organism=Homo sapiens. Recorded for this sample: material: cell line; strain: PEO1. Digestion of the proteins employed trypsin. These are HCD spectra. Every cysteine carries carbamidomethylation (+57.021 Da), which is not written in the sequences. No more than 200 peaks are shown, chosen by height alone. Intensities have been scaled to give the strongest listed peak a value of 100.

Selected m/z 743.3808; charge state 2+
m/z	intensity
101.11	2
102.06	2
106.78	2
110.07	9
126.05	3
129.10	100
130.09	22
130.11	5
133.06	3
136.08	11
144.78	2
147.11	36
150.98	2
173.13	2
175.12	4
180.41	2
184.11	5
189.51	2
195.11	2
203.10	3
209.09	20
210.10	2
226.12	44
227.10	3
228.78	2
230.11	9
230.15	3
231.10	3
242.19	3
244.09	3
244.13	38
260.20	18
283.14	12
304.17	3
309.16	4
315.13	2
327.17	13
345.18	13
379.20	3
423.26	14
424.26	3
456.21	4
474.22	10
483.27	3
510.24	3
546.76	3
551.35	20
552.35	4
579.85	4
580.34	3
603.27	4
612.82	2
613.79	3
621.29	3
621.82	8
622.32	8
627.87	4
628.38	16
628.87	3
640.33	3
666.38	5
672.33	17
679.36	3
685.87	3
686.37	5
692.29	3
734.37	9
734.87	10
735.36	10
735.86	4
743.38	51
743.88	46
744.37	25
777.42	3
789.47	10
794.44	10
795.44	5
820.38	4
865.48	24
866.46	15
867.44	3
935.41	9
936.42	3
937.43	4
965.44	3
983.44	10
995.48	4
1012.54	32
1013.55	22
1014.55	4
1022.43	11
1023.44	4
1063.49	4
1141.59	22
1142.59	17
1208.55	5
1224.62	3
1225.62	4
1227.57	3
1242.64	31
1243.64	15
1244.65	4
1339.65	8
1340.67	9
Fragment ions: y1 = 147.11; y2 = 260.20; y3 = 423.26; y4 = 551.35; y5 = 666.38; y6 = 794.44; y7 = 865.48; y8 = 1012.54; y9 = 1141.59; y10 = 1242.64; y10^2+ = 621.82; y11^2+ = 685.87; b2 = 244.13; b3 = 345.18; b4 = 474.22; b5 = 621.29; b7 = 820.38; b8 = 935.41; b9 = 1063.49; b10^2+ = 613.79; b11 = 1339.65; y1-18 = 129.10; y1-17 = 130.09; y2-18 = 242.19; y6-17 = 777.42; y10-18 = 1224.62; y10-17 = 1225.62; y10-18^2+ = 612.82; b2-18 = 226.12; b2-17 = 227.10; b3-18 = 327.17; b4-18 = 456.21; b5-18 = 603.27; b10-18 = 1208.55; precursor-18^2+ = 734.37; precursor-17^2+ = 734.87; int. TE-28 = 203.10; int. KT = 230.15; int. TE = 231.10; int. QD = 244.09; int. AQD = 315.13; immonium K = 101.11; immonium E = 102.06; immonium Y = 136.08; y1-18 isotope = 130.11; y3 isotope = 424.26; y4 isotope = 552.35; y10^2+ isotope = 622.32; y6 isotope = 795.44; b8 isotope = 936.42; y8 isotope = 1013.55; y10 isotope = 1243.64; y10 2nd isotope = 1244.65
Interpretation: DKTEFAQDKYIK
Assignment confidence: near certain, 99%
Modified residues: none
Calculated mass: 1484.7511 Da
Intensity explained: 62%
Source protein: tRNA (adenine(58)-N(1))-methyltransferase non-catalytic subunit TRM6 (TRMT6, Q9UJA5)
Position in protein: 137-148
Protein's organism: Homo sapiens
Order not fixed by the main ion series: none